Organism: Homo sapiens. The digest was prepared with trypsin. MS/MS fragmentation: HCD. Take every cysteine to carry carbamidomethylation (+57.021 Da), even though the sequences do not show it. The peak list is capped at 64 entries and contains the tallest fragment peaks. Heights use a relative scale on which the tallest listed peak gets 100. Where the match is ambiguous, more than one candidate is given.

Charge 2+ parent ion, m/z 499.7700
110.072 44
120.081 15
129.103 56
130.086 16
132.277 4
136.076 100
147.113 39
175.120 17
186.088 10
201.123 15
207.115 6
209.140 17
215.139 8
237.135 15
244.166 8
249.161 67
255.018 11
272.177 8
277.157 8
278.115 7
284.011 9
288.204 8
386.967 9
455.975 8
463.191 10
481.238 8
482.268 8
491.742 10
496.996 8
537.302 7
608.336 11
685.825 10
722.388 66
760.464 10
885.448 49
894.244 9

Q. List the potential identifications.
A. IYNANYLK
Match probability: 99%

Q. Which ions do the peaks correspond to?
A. 147.113 y1 | 537.302 y4 | 608.336 y5 | 722.388 y6 | 885.448 y7 | 277.157 b2 | 129.103 y1-H2O | 130.086 y1-NH3 | 249.161 a2 | 186.088 int. NA | 278.115 int. YN | 463.191 int. YNAN | 136.076 immonium Y

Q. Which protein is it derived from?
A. Protein FAM216A (FAM216A, Q8WUB2), residues 120 to 127.

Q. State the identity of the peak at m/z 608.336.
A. m/z 608.336 is labelled y5, which refers to the last 5 residues (ANYLK), charge 1+.

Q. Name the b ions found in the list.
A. b2.

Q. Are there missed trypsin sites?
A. Missed sites: 0.